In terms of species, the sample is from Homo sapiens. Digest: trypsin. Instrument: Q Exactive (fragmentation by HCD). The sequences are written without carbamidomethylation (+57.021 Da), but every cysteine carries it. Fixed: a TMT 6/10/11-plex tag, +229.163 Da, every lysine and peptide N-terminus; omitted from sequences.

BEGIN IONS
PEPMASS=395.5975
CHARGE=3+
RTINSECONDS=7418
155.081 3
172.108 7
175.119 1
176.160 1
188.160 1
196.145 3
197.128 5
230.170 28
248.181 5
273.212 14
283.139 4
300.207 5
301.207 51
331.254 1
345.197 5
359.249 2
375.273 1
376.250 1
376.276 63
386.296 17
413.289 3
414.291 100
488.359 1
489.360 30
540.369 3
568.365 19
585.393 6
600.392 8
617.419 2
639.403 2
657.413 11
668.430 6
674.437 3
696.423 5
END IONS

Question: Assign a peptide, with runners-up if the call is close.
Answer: ALPGQLK [0.99]

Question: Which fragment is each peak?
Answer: 376.276 = y1+; 489.360 = y2+; 617.419 = y3+; 674.437 = y4+; 301.207 = b1+; 414.291 = b2+; 568.365 = b4+; 696.423 = b5+; 359.249 = y1-NH3+; 600.392 = y3-NH3+; 657.413 = y4-NH3+; 273.212 = a1+; 386.296 = a2+; 540.369 = a4+; 668.430 = a5+; 155.081 = internal PG; 283.139 = internal PGQ; 230.170 = cleaved tag

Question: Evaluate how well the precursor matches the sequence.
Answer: theoretical_mz=395.5971; error=+1.0 ppm.

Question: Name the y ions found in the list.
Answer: y1, y2, y3 and y4.

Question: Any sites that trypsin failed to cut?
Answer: Zero.

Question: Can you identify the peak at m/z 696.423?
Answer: The annotation at m/z 696.423 is b5+, which stands for the first 5 residues (ALPGQ), charge 1+.